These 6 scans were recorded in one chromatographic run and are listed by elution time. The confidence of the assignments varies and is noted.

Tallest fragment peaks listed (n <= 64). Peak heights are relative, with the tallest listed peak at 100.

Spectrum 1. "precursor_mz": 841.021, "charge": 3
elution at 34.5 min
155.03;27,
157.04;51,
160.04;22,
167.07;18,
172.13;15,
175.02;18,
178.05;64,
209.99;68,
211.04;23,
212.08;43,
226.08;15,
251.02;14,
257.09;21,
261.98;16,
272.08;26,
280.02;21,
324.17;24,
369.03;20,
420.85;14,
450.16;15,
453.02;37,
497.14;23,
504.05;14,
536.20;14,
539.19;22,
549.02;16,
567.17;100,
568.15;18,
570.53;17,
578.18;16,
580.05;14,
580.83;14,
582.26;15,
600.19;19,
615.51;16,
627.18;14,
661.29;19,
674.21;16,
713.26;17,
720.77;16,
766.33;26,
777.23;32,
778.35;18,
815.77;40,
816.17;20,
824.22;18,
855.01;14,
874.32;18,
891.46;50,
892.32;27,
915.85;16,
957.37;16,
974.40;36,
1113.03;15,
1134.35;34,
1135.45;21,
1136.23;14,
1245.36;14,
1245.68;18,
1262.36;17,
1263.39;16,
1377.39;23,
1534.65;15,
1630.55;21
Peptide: (cam)-HEENPINPGVDQC(cam)C(cam)TSSYSNR
Estimated probability: 55%
Not ruled out: H(cam)EENPINPGVDQC(cam)C(cam)TSSYSNR (prob. 15%)
Localization is not certain.
Neutral mass: 2520.041 Da
Fragment assignments (best match):
155.03;27 "n/a",
157.04;51 "y1-H2O",
160.04;22 "n/a",
167.07;18 "a1",
172.13;15 "n/a",
175.02;18 "y1",
178.05;64 "n/a",
209.99;68 "n/a",
211.04;23 "n/a",
212.08;43 "n/a",
226.08;15 "n/a",
251.02;14 "n/a",
257.09;21 "n/a",
261.98;16 "n/a",
272.08;26 "y2-NH3",
280.02;21 "n/a",
324.17;24 "b2",
369.03;20 "n/a",
420.85;14 "n/a",
450.16;15 "n/a",
453.02;37 "b3",
497.14;23 "n/a",
504.05;14 "n/a",
536.20;14 "n/a",
539.19;22 "y4",
549.02;16 "b4-H2O",
567.17;100 "b4",
568.15;18 "b4 M+1",
570.53;17 "n/a",
578.18;16 "n/a",
580.05;14 "n/a",
580.83;14 "n/a",
582.26;15 "n/a",
600.19;19 "n/a",
615.51;16 "n/a",
627.18;14 "n/a",
661.29;19 "n/a",
674.21;16 "n/a",
713.26;17 "y6",
720.77;16 "n/a",
766.33;26 "n/a",
777.23;32 "b6",
778.35;18 "b6 M+1",
815.77;40 "y14++",
816.17;20 "n/a",
824.22;18 "n/a",
855.01;14 "n/a",
874.32;18 "b7-NH3",
891.46;50 "b7",
892.32;27 "b7 M+1",
915.85;16 "n/a",
957.37;16 "y8-NH3",
974.40;36 "y8",
1113.03;15 "n/a",
1134.35;34 "y9",
1135.45;21 "y9 M+1",
1136.23;14 "n/a",
1245.36;14 "y10-NH3",
1245.68;18 "n/a",
1262.36;17 "y10",
1263.39;16 "y10 M+1",
1377.39;23 "y11",
1534.65;15 "n/a",
1630.55;21 "y14"

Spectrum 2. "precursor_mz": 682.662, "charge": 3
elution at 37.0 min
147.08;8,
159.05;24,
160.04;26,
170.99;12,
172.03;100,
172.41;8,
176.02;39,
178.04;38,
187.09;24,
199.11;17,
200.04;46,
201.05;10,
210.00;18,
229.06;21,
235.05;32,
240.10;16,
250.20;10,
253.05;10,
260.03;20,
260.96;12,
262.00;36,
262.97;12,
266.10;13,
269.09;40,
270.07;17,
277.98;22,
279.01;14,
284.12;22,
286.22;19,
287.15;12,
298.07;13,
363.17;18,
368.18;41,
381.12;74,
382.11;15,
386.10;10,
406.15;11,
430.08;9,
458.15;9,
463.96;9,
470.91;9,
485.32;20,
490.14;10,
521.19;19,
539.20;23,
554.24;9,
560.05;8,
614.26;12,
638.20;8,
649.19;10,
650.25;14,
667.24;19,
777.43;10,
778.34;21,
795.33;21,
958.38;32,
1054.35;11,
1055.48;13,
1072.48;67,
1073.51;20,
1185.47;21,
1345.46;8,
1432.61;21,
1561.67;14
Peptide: (cam)-AASVVESC(cam)INYQQGTPHK
Estimated probability: 75%
Not ruled out: n/a
Neutral mass: 2044.964 Da
Fragment assignments:
147.08;8 "y1",
159.05;24 "n/a",
160.04;26 "n/a",
170.99;12 "n/a",
172.03;100 "a2",
172.41;8 "n/a",
176.02;39 "n/a",
178.04;38 "n/a",
187.09;24 "n/a",
199.11;17 "n/a",
200.04;46 "b2",
201.05;10 "n/a",
210.00;18 "n/a",
229.06;21 "n/a",
235.05;32 "n/a",
240.10;16 "n/a",
250.20;10 "n/a",
253.05;10 "n/a",
260.03;20 "n/a",
260.96;12 "n/a",
262.00;36 "n/a",
262.97;12 "n/a",
266.10;13 "y2-H2O",
269.09;40 "b3-H2O",
270.07;17 "n/a",
277.98;22 "n/a",
279.01;14 "n/a",
284.12;22 "y2",
286.22;19 "n/a",
287.15;12 "n/a",
298.07;13 "n/a",
363.17;18 "y3-H2O",
368.18;41 "b4-H2O",
381.12;74 "y3",
382.11;15 "y3 M+1",
386.10;10 "b4",
406.15;11 "n/a",
430.08;9 "n/a",
458.15;9 "n/a",
463.96;9 "n/a",
470.91;9 "n/a",
485.32;20 "b5",
490.14;10 "n/a",
521.19;19 "y5-H2O or y13+++",
539.20;23 "y5",
554.24;9 "y14+++",
560.05;8 "n/a",
614.26;12 "b6",
638.20;8 "n/a",
649.19;10 "y6-H2O",
650.25;14 "y6-NH3",
667.24;19 "y6",
777.43;10 "y7-H2O",
778.34;21 "y7-NH3",
795.33;21 "y7",
958.38;32 "y8",
1054.35;11 "n/a",
1055.48;13 "n/a",
1072.48;67 "y9",
1073.51;20 "y9 M+1",
1185.47;21 "y10",
1345.46;8 "y11",
1432.61;21 "y12",
1561.67;14 "y13"

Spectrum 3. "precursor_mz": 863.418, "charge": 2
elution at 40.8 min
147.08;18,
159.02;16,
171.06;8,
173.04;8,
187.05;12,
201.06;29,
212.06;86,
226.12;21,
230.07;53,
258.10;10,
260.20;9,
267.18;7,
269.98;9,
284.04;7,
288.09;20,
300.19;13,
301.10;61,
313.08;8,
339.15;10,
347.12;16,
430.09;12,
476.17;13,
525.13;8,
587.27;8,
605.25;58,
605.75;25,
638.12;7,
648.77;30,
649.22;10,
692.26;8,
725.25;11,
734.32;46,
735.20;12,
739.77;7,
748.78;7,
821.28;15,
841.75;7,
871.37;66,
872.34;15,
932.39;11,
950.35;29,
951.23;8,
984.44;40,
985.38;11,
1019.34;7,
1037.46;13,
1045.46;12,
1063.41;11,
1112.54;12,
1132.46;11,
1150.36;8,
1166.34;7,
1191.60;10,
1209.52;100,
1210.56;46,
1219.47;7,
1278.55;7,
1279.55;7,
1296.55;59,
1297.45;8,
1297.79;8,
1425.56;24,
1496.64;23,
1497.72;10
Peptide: (carb)-SVAESPQLHEEESLK
Estimated probability: 90%
Not ruled out: n/a
Molecular formula: C72H116N20O29
Cleavages seen: 13 of 14
Neutral mass: 1724.821 Da
Fragment assignments:
147.08;18 "y1",
159.02;16 "n/a",
171.06;8 "n/a",
173.04;8 "n/a",
187.05;12 "n/a",
201.06;29 "n/a",
212.06;86 "b2-H2O",
226.12;21 "n/a",
230.07;53 "b2",
258.10;10 "n/a",
260.20;9 "y2",
267.18;7 "n/a",
269.98;9 "n/a",
284.04;7 "b3-NH3",
288.09;20 "n/a",
300.19;13 "n/a",
301.10;61 "b3",
313.08;8 "n/a",
339.15;10 "n/a",
347.12;16 "y3",
430.09;12 "b4",
476.17;13 "y4",
525.13;8 "n/a",
587.27;8 "y5-H2O",
605.25;58 "y5",
605.75;25 "y10++",
638.12;7 "n/a",
648.77;30 "y11++",
649.22;10 "n/a",
692.26;8 "n/a",
725.25;11 "b7-NH3",
734.32;46 "y6",
735.20;12 "y6 M+1",
739.77;7 "y13-H2O++",
748.78;7 "y13++",
821.28;15 "n/a",
841.75;7 "n/a",
871.37;66 "y7",
872.34;15 "y7 M+1",
932.39;11 "n/a",
950.35;29 "n/a",
951.23;8 "n/a",
984.44;40 "y8",
985.38;11 "y8 M+1",
1019.34;7 "n/a",
1037.46;13 "n/a",
1045.46;12 "n/a",
1063.41;11 "n/a",
1112.54;12 "y9",
1132.46;11 "n/a",
1150.36;8 "n/a",
1166.34;7 "n/a",
1191.60;10 "y10-H2O",
1209.52;100 "y10",
1210.56;46 "y10 M+1",
1219.47;7 "n/a",
1278.55;7 "y11-H2O",
1279.55;7 "n/a",
1296.55;59 "y11",
1297.45;8 "y11 M+1",
1297.79;8 "n/a",
1425.56;24 "y12",
1496.64;23 "y13",
1497.72;10 "y13 M+1"

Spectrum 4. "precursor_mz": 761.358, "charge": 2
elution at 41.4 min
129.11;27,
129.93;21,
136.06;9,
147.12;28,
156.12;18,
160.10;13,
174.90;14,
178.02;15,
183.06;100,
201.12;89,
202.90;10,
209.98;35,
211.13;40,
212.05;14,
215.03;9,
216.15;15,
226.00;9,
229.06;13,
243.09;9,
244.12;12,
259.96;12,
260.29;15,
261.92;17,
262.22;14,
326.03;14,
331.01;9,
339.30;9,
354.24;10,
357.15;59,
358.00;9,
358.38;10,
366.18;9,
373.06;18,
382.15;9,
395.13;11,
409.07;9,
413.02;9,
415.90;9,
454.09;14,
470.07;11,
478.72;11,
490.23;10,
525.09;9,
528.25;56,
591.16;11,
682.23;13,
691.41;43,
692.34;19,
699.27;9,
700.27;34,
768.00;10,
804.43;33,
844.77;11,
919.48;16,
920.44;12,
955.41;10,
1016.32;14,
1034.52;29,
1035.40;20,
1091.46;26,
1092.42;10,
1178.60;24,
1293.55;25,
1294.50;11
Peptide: EVDSGN(deam)DIYGNPIK
Estimated probability: 98%
Not ruled out: n/a
Molecular formula: C65H100N16O26
Cleavages seen: 11 of 13
Neutral mass: 1520.701 Da
Fragment assignments:
129.11;27 "y1-H2O",
129.93;21 "n/a",
136.06;9 "immonium Y",
147.12;28 "y1",
156.12;18 "n/a",
160.10;13 "n/a",
174.90;14 "n/a",
178.02;15 "n/a",
183.06;100 "n/a",
201.12;89 "a2",
202.90;10 "n/a",
209.98;35 "n/a",
211.13;40 "b2-H2O",
212.05;14 "n/a",
215.03;9 "n/a",
216.15;15 "n/a",
226.00;9 "n/a",
229.06;13 "b2",
243.09;9 "n/a",
244.12;12 "n/a",
259.96;12 "n/a",
260.29;15 "y2",
261.92;17 "n/a",
262.22;14 "n/a",
326.03;14 "n/a",
331.01;9 "n/a",
339.30;9 "y3-H2O",
354.24;10 "n/a",
357.15;59 "y3",
358.00;9 "y3 M+1",
358.38;10 "n/a",
366.18;9 "n/a",
373.06;18 "n/a",
382.15;9 "n/a",
395.13;11 "n/a",
409.07;9 "n/a",
413.02;9 "n/a",
415.90;9 "n/a",
454.09;14 "n/a",
470.07;11 "n/a",
478.72;11 "n/a",
490.23;10 "n/a",
525.09;9 "n/a",
528.25;56 "y5",
591.16;11 "n/a",
682.23;13 "n/a",
691.41;43 "y6",
692.34;19 "y6 M+1",
699.27;9 "n/a",
700.27;34 "b7-H2O",
768.00;10 "n/a",
804.43;33 "y7",
844.77;11 "n/a",
919.48;16 "y8",
920.44;12 "y8 M+1",
955.41;10 "n/a",
1016.32;14 "n/a",
1034.52;29 "y9",
1035.40;20 "y9 M+1",
1091.46;26 "y10",
1092.42;10 "y10 M+1",
1178.60;24 "y11",
1293.55;25 "y12",
1294.50;11 "y12 M+1"

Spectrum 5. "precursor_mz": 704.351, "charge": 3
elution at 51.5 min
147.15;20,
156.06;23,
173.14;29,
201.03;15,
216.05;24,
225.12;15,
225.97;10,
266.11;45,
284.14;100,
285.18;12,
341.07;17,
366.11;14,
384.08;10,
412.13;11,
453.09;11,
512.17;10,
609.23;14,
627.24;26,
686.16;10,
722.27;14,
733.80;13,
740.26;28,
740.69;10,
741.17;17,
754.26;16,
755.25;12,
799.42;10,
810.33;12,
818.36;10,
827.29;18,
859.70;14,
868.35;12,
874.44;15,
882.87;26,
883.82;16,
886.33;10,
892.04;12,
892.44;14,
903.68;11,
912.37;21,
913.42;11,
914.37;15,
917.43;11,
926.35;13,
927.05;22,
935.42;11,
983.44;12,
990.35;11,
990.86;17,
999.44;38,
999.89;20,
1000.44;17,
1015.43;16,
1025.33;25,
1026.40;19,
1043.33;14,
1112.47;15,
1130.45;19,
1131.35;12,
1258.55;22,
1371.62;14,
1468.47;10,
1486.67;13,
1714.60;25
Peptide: no peptide assigned
Neutral mass: 2110.031 Da

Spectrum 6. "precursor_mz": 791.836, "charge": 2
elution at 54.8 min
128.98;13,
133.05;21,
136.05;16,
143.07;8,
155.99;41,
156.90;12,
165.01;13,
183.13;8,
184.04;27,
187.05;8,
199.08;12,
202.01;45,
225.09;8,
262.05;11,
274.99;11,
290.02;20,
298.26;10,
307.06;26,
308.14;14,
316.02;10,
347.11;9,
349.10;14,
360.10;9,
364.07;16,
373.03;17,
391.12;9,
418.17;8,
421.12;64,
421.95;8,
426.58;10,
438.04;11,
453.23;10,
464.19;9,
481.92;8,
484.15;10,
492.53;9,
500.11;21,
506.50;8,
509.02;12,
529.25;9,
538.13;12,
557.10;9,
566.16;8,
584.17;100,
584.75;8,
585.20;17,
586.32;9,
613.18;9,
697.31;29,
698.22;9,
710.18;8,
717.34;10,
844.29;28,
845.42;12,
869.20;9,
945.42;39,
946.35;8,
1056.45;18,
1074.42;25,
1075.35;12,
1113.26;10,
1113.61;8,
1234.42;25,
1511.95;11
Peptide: (cam)-SGFC(cam)ETFIYGGC(cam)K
Estimated probability: 75%
Not ruled out: n/a
Neutral mass: 1581.657 Da
Fragment assignments:
128.98;13 "y1-H2O",
133.05;21 "n/a",
136.05;16 "immonium Y",
143.07;8 "n/a",
155.99;41 "n/a",
156.90;12 "n/a",
165.01;13 "n/a",
183.13;8 "n/a",
184.04;27 "b2-H2O",
187.05;8 "n/a",
199.08;12 "n/a",
202.01;45 "b2",
225.09;8 "n/a",
262.05;11 "n/a",
274.99;11 "n/a",
290.02;20 "y2-NH3",
298.26;10 "n/a",
307.06;26 "y2",
308.14;14 "n/a",
316.02;10 "n/a",
347.11;9 "y3-NH3",
349.10;14 "b3",
360.10;9 "n/a",
364.07;16 "y3",
373.03;17 "n/a",
391.12;9 "n/a",
418.17;8 "n/a",
421.12;64 "y4",
421.95;8 "y4 M+1",
426.58;10 "n/a",
438.04;11 "n/a",
453.23;10 "n/a",
464.19;9 "n/a",
481.92;8 "n/a",
484.15;10 "n/a",
492.53;9 "n/a",
500.11;21 "n/a",
506.50;8 "n/a",
509.02;12 "b4",
529.25;9 "n/a",
538.13;12 "n/a",
557.10;9 "n/a",
566.16;8 "y5-H2O",
584.17;100 "y5",
584.75;8 "n/a",
585.20;17 "n/a",
586.32;9 "n/a",
613.18;9 "n/a",
697.31;29 "y6",
698.22;9 "y6 M+1",
710.18;8 "n/a",
717.34;10 "n/a",
844.29;28 "y7",
845.42;12 "y7 M+1",
869.20;9 "n/a",
945.42;39 "y8",
946.35;8 "y8 M+1",
1056.45;18 "y9-H2O",
1074.42;25 "y9",
1075.35;12 "y9 M+1",
1113.26;10 "n/a",
1113.61;8 "n/a",
1234.42;25 "y10",
1511.95;11 "n/a"

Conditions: Digest: trypsin. How were the ions fragmented? By HCD. The fragment scans are low resolution (about ±0.5 m/z).